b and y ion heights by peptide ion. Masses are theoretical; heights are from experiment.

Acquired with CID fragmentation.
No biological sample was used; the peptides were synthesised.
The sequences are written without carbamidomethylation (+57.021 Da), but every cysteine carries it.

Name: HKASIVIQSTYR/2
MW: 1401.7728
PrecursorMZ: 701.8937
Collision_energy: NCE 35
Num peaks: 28
266.161 10 b2
337.198 4 b3
338.182 2 y2
375.237 1 b7++
384.206 3 y6++
424.230 5 b4
439.230 4 y3
439.266 4 b8++
490.282 100 y8++
526.262 7 y4
533.306 4 b10++
537.314 13 b5
569.317 7 y10++
614.838 5 b11++
633.364 43 y11++
636.383 10 b6
654.321 9 y5
749.467 6 b7
767.405 15 y6
866.473 27 y7
877.525 5 b8
964.557 2 b9
979.557 10 y8
1065.605 1 b10
1066.589 31 y9
1137.626 84 y10
1228.668 3 b11
1265.721 3 y11

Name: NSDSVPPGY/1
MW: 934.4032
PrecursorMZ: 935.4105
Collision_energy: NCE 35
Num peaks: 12
317.109 1 b3
336.155 6 y3
404.141 1 b4
433.208 100 y4
503.210 1 b5
532.277 1 y5
600.262 1 b6
619.309 1 y6
697.315 1 b7
734.336 1 y7
754.337 2 b8
821.368 1 y8

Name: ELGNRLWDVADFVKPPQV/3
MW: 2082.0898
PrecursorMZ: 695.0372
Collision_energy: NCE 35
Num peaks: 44
243.134 5 b2
246.145 1 y2
300.155 2 b3
334.211 2 y6++
342.195 2 b6++
343.198 2 y3
407.745 4 y7++
414.198 1 b4
435.235 3 b7++
440.250 24 y4
465.258 3 y8++
542.283 14 b9++
550.311 8 y10++
568.345 43 y5
570.299 9 b5
577.801 30 b10++
607.824 7 y11++
635.315 38 b11++
667.414 100 y6
683.383 18 b6
700.864 3 y12++
708.849 25 b12++
757.406 1 y13++
758.383 43 b13++
814.482 15 y7
822.431 23 b14++
835.457 3 y14++
869.463 6 b7
892.478 1 y15++
919.483 6 b16++
920.989 14 y16++
929.509 28 y8
977.531 4 y17++
983.513 22 b17++
984.490 14 b8
1000.546 11 y9
1083.558 5 b9
1099.615 2 y10
1154.595 2 b10
1214.642 1 y11
1269.622 2 b11
1400.721 1 y12
1416.691 1 b12
1515.759 1 b13

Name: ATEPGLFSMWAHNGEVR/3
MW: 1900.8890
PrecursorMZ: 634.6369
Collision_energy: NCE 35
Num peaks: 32
202.119 1 y3++
274.187 1 y2
302.135 2 b3
356.180 1 y6++
391.699 1 y7++
399.187 1 b4
403.230 1 y3
456.209 1 b5
460.251 1 y4
484.738 1 y8++
550.259 2 y9++
569.293 2 b6
593.775 6 y10++
667.309 11 y11++
711.353 1 y6
716.361 1 b7
721.830 1 b13++
723.851 2 y12++
750.340 1 b14++
752.362 4 y13++
782.390 1 y7
800.888 100 y14++
803.393 2 b8
864.396 1 b16++
865.409 27 y15++
915.933 1 y16++
934.434 1 b9
968.470 1 y8
1099.510 1 y9
1120.513 1 b10
1191.550 1 b11
1727.785 1 b16

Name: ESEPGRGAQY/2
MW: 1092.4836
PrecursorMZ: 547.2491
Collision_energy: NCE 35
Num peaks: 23
182.081 24 y1
217.082 2 b2
310.140 22 y2
326.164 1 y6++
346.124 10 b3
357.164 1 b7++
374.690 100 y7++
381.177 1 y3
438.198 7 y4
439.212 11 y8++
443.177 1 b4
456.712 36 b9++
482.728 2 y9++
500.199 1 b5
594.299 2 y5
651.321 5 y6
656.300 3 b6
713.321 1 b7
748.374 67 y7
784.358 7 b8
877.416 5 y8
912.417 7 b9
964.448 1 y9

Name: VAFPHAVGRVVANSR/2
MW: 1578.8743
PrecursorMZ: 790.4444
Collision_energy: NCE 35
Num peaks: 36
262.151 5 y2
318.181 1 b3
376.194 3 y3
390.214 1 b8++
401.238 3 y7++
415.234 3 b4
447.231 11 y4
468.264 3 b9++
479.283 3 y9++
514.802 7 y10++
517.798 5 b10++
546.299 17 y5
552.293 22 b5
567.333 8 b11++
583.331 4 y11++
623.330 100 b6
631.857 73 y12++
645.368 26 y6
703.389 9 b14++
705.392 33 y13++
722.398 21 b7
740.910 9 y14++
779.420 8 b8
801.469 6 y7
858.490 9 y8
935.521 12 b9
957.559 10 y9
1028.596 5 y10
1034.589 14 b10
1133.658 13 b11
1165.655 3 y11
1204.695 9 b12
1262.708 2 y12
1318.738 8 b13
1405.770 13 b14
1480.813 1 y14

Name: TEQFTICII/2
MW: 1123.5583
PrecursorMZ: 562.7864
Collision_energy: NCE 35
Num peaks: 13
231.098 2 b2
245.186 5 y2
359.156 2 b3
405.217 83 y3
506.225 20 b4
518.301 41 y4
607.272 12 b5
619.348 7 y5
720.356 100 b6
766.417 2 y6
880.387 5 b7
894.475 1 y7
993.471 12 b8

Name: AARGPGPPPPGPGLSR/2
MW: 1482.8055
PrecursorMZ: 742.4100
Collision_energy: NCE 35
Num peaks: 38
262.151 3 y2
299.183 26 b3
356.204 10 b4
375.235 4 y3
390.722 6 y8++
401.222 6 b9++
432.257 11 y4
439.248 12 y9++
453.257 4 b5
478.259 7 b11++
487.775 28 y10++
510.278 35 b6
516.285 5 y11++
529.309 25 y5
555.296 15 b13++
564.812 13 y12++
586.331 9 y6
593.322 17 y13++
607.331 33 b7
611.838 11 b14++
655.354 27 b15++
671.373 26 y14++
683.383 38 y7
704.384 31 b8
780.436 46 y8
801.437 17 b9
877.489 52 y9
898.489 5 b10
955.511 41 b11
974.542 77 y10
1031.563 13 y11
1052.564 2 b12
1109.585 7 b13
1128.616 41 y12
1185.637 100 y13
1222.669 13 b14
1309.701 29 b15
1341.739 1 y14